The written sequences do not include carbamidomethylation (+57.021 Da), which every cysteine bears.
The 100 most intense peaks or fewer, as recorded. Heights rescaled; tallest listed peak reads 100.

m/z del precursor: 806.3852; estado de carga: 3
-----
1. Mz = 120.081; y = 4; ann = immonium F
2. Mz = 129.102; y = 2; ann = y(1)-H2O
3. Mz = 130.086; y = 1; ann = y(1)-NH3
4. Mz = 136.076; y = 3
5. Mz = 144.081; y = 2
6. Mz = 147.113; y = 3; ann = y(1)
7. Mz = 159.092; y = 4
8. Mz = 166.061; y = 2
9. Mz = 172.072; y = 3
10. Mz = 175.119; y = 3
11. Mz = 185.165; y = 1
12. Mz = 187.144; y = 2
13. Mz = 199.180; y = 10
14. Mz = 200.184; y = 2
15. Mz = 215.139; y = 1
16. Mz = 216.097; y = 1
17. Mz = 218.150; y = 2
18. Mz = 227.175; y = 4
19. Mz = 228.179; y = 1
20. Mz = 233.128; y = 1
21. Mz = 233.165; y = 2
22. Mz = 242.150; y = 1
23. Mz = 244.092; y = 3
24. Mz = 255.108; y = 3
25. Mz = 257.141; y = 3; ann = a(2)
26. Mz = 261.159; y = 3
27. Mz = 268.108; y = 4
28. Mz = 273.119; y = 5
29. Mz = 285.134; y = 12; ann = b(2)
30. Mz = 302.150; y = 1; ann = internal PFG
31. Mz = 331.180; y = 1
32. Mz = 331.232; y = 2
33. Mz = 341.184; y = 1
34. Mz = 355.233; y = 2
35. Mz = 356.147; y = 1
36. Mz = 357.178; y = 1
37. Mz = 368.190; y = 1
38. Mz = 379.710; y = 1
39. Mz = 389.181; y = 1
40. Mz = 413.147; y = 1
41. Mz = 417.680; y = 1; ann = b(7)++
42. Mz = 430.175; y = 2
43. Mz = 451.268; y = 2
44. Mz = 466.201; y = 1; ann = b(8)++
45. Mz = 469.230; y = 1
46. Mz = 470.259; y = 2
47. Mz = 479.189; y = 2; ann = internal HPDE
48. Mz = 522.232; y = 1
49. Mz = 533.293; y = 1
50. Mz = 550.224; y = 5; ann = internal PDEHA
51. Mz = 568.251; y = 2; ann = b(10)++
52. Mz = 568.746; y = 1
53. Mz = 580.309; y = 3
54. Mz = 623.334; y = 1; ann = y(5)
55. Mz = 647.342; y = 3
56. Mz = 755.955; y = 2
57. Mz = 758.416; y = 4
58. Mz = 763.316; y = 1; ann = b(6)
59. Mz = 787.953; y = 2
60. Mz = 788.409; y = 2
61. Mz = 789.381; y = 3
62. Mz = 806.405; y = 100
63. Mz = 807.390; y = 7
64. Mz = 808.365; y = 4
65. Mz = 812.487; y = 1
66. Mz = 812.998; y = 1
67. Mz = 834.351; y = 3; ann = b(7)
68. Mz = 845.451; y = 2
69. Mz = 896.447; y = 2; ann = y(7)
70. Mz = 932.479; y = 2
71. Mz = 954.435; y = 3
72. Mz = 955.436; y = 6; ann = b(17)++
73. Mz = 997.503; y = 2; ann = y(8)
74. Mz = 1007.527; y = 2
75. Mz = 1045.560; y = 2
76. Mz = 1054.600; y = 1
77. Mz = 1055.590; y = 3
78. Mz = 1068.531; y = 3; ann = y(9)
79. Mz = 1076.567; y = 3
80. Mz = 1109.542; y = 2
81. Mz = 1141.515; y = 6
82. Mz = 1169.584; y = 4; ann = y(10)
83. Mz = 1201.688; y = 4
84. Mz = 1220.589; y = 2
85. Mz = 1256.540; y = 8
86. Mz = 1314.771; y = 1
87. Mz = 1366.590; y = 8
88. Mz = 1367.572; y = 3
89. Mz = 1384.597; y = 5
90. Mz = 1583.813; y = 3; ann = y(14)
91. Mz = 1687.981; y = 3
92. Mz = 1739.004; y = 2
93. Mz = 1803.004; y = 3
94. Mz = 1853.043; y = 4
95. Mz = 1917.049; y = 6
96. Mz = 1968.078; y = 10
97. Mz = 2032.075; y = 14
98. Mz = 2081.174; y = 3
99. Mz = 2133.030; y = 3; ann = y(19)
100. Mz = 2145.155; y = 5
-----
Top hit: FHPDEHAPFGITATCLDTFIK [confident]
Modified residues: only the fixed ones
Monoisotopic mass: 2416.1522 Da
Precursor mass error: -7.6 ppm
Matched intensity: 17%
Neutral mass: 2416.134 Da
Residues whose order the peaks leave open: F1-H2, P3-H6, F9-G10, C15-L16, T18-I20

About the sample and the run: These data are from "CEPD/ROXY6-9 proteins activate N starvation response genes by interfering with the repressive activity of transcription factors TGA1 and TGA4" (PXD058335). The sample was sourced from Arabidopsis thaliana. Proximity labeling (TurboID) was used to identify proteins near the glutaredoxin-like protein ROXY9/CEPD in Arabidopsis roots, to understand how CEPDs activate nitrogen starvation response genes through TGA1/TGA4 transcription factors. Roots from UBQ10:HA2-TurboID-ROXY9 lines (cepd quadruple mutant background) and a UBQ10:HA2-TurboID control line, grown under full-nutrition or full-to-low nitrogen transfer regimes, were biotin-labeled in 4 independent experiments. Sample details: strain: Col-0; material: root; treatment: biotin 150 µM, 1 h; extract: streptavidin pull-down of biotinylated proteins. Enzymatic digestion was performed using trypsin. Recorded on Q Exactive HF. Multiply charged fragments may be listed at their singly charged m/z, since the data were charge-deconvoluted.